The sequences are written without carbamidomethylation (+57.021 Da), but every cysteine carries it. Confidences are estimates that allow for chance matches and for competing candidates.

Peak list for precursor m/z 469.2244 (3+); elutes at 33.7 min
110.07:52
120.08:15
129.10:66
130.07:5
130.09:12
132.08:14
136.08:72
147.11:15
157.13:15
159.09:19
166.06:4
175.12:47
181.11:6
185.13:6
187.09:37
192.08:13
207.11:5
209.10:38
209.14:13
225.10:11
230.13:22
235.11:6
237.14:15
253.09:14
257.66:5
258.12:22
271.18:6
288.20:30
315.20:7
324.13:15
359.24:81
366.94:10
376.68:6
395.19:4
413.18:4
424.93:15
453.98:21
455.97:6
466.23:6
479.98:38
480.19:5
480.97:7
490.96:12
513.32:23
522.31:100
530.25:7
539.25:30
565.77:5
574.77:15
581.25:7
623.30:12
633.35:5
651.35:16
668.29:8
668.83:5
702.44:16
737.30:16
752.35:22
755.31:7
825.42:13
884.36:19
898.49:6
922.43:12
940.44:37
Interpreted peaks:
110.07 imm(H)
136.08 imm(Y)
157.13 AI-CO internal
159.09 imm(W)
175.12 y1
181.11 AH-CO internal
185.13 AI internal
207.11 YA-CO internal
209.10 AH internal
225.10 HD-CO internal
230.13 a2
235.11 YA internal
253.09 HD internal
258.12 b2
271.18 y2-NH3
288.20 y2
324.13 AHD internal
359.24 y3
522.31 y4
530.25 y9-H2O^2+
539.25 y9^2+
565.77 y10-H2O^2+
574.77 y10^2+
581.25 b5
651.35 y5
737.30 b7-H2O
755.31 b7
825.42 y7
884.36 b8
922.43 y8-H2O
940.44 y8
Call: AWAHDSSEYAIR
Match probability: 99%
PTMs: none; Molecular formula: C62H88N18O20; Mass error: +6.5 ppm; Intensity explained: 62%; Backbone bonds with an ion: 9 of 11; Residues whose order the peaks leave open: A1-W2

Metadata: Material from Homo sapiens was analysed. Fragmented using HCD.